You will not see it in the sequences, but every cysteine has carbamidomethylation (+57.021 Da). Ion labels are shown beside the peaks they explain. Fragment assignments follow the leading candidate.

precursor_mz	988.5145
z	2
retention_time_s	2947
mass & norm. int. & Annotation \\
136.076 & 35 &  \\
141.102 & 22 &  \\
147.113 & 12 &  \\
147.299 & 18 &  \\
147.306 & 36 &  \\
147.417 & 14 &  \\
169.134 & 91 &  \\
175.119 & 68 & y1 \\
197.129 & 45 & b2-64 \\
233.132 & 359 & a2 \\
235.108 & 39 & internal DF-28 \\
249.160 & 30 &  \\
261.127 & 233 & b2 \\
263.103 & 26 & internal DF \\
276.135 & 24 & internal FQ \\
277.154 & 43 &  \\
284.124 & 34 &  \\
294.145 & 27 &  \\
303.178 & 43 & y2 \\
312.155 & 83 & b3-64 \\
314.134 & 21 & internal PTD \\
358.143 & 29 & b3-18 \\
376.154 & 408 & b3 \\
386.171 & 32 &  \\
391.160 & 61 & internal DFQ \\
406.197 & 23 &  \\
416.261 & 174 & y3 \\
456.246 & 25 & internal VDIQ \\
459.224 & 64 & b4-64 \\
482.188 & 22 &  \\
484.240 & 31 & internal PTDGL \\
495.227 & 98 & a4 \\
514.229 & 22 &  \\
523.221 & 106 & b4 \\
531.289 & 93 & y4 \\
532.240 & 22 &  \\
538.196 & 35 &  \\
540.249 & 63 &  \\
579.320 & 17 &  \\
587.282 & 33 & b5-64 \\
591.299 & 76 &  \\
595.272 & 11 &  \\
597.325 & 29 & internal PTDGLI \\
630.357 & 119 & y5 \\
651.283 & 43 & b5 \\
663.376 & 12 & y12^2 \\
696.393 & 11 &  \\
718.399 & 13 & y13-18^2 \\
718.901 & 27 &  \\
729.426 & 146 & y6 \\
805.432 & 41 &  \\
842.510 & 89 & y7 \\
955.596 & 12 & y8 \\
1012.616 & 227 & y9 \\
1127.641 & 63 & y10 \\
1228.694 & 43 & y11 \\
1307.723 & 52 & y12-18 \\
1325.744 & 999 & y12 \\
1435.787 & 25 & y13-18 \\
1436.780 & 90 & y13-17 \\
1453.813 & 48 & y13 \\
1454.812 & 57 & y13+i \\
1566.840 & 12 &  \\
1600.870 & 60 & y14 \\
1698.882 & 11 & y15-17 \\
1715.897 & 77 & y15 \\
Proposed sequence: M(+15.99)IDFQPTDGLIVVDIQR (prob. 99%)
Mods: oxidation on M1; Formula: C87H142N22O28S; Calculated mass: 1975.0085 Da; Error: +3.0 ppm; Protein's organism: Coprothermobacter proteolyticus; Order taken from the database: M1-I2

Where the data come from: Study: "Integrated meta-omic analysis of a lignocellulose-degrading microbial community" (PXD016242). The sample: organism: SEM1b microbial consortium (Ruminiclostridium thermocellum, Coprothermobacter proteolyticus, Methanothermobacter thermautotrophicus and others); material: cells from culture; medium: spruce cellulose medium; time: 13 h. Enzyme used for proteolysis: trypsin. The measurements used Q Exactive as the mass spectrometer and HCD for fragmentation.